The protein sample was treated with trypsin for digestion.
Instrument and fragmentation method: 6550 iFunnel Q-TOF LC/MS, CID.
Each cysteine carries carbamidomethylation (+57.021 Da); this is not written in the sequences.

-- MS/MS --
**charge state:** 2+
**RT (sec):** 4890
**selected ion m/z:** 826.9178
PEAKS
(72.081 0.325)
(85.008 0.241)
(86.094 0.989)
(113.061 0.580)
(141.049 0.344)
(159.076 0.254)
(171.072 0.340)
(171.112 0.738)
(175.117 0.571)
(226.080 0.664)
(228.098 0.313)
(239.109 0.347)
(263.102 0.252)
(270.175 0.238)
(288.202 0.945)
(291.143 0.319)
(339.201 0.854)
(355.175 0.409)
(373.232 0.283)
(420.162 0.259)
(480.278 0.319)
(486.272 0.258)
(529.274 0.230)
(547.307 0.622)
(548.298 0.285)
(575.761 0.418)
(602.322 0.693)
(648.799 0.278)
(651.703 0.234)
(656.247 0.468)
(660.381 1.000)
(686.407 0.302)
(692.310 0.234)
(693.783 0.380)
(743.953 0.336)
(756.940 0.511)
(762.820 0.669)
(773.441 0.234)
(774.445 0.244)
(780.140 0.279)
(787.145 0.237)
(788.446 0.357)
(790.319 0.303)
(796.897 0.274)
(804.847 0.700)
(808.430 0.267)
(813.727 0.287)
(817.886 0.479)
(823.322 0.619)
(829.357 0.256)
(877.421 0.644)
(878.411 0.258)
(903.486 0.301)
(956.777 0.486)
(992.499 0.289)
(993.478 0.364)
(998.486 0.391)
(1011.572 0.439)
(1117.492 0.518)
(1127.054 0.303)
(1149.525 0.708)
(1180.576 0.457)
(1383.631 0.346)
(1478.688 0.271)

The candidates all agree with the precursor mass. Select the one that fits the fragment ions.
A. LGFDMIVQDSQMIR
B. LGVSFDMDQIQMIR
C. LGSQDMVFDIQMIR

LGVSFDMDQIQMIR, choice B.

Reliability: probable
Assignments: 72.081 imm. V, 86.094 imm. L/I, 171.112 b2, 175.117 y1, 270.175 b3, 288.202 y2, 339.201 b4-H2O, 486.272 b5-H2O, 547.307 y4, 648.799 y10^2, 660.381 y5, 692.310 y11^2, 788.446 y6, 817.886 precursor-H2O^2, 903.486 y7, 1149.525 y9, 1383.631 y11, 1478.688 b13